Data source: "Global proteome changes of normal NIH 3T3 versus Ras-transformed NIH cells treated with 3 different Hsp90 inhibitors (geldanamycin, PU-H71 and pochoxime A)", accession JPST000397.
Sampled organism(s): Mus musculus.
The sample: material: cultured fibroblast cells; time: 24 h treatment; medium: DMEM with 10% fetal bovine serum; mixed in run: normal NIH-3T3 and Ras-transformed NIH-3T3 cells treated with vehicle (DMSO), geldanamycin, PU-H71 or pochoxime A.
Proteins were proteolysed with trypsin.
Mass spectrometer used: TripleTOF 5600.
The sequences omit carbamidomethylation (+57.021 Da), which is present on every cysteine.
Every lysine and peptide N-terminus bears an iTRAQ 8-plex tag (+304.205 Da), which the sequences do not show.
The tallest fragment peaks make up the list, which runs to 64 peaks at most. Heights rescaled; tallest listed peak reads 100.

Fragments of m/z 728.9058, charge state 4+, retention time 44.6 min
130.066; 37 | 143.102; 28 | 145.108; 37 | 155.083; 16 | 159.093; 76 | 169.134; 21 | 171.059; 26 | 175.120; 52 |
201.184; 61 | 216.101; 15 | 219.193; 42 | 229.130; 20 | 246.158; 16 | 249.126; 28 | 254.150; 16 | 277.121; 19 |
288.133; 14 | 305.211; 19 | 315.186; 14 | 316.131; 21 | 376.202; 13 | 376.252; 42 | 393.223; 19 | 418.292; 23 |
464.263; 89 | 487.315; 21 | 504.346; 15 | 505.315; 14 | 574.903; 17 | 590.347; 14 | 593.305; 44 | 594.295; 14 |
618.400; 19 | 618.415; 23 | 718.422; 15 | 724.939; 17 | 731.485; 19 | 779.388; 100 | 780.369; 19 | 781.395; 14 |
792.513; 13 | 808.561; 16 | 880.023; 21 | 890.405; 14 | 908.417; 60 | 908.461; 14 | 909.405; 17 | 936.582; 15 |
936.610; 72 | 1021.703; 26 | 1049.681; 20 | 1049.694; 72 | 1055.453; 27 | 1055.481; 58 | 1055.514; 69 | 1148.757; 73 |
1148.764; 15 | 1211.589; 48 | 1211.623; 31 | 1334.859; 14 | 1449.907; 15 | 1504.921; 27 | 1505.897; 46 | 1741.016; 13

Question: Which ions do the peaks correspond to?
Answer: 175.120 (y1+ +R); 246.158 (y2+ +A); 393.223 (y3+ +F); 464.263 (y4+ +A); 593.305 (y5+ +E); 779.388 (y6+ +W); 908.417 (y7+ +E); 1055.481 (y8+ +F); 1211.589 (y10+ +GV); 376.252 (b1+ +A); 808.561 (b2+ +K); 936.610 (b3+ +Q); 1049.694 (b4+ +I); 1148.764 (b5+ +V); 1334.859 (b6+ +W); 724.939 (b7++ +N); 1505.897 (b8+ +G); 880.023 (b11++ +PVG); 229.130 (y2-NH3+); 376.202 (y3-NH3+); 890.405 (y7-H2O+); 1741.016 (b11-H2O+); 1021.703 (a4+); 155.083 (internal-GP); 249.126 (internal-FE-CO); 254.150 (internal-GPV); 277.121 (internal-FE); 288.133 (internal-EW-CO); 316.131 (internal-EW); 159.093 (immonium W); 305.211 (tag ion)

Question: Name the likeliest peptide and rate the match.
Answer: AKQIVWNGPVGVFEWEAFAR, 0.99

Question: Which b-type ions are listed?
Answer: b1, b2, b3, b4, b5, b6, b7, b8 and b11.

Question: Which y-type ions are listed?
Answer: y1, y2, y3, y4, y5, y6, y7, y8 and y10.

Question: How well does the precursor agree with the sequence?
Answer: With a calculated m/z of 728.9062, the error comes to -0.6 ppm.